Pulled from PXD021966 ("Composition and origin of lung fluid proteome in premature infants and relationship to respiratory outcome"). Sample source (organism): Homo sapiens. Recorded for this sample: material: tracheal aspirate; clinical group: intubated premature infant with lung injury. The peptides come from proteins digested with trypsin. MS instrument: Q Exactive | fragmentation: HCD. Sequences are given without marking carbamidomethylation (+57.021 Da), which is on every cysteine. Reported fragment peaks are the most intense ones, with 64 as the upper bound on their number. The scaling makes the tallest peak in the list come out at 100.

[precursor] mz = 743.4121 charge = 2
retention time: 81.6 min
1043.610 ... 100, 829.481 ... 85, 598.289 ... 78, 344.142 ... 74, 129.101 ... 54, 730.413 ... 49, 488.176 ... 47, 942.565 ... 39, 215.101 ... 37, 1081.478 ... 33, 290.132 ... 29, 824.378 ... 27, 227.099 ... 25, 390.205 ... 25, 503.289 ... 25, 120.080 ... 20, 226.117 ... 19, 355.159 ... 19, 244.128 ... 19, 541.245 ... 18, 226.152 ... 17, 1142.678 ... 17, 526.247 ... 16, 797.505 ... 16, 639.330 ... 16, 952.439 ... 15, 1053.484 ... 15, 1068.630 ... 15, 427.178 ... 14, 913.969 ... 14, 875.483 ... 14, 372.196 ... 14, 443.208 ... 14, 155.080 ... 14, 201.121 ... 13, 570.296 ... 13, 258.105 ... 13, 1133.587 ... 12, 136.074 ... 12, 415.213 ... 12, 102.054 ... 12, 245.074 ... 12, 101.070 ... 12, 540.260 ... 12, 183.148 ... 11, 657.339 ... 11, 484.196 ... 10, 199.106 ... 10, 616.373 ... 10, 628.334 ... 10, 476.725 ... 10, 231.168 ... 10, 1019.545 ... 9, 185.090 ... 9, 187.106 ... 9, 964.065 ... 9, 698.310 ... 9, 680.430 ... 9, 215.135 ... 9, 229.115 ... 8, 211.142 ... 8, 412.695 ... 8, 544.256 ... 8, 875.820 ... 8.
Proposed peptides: {"VDEVTIVNILTNR": "almost certain, 99%"}
Mods: none | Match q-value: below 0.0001 | From protein: Annexin A2 (ANXA2, P07355) | Residues: 51-63 | Order not shown by the fragments: V1-D2, T11-R13
Peak assignments: 102.054 (imm E); 187.106 (a2); 201.121 (int(VT)); 215.101 (b2); 215.135 (int(TI)); 229.115 (int(EV)); 245.074 (int(DE)); 344.142 (b3); 372.196 (y3-H2O); 390.205 (y3); 415.213 (a4); 443.208 (b4); 503.289 (y4); 526.247 (b5-H2O); 544.256 (b5); 616.373 (y5); 639.330 (b6-H2O); 657.339 (b6); 730.413 (y6); 829.481 (y7); 942.565 (y8); 1043.610 (y9); 1142.678 (y10)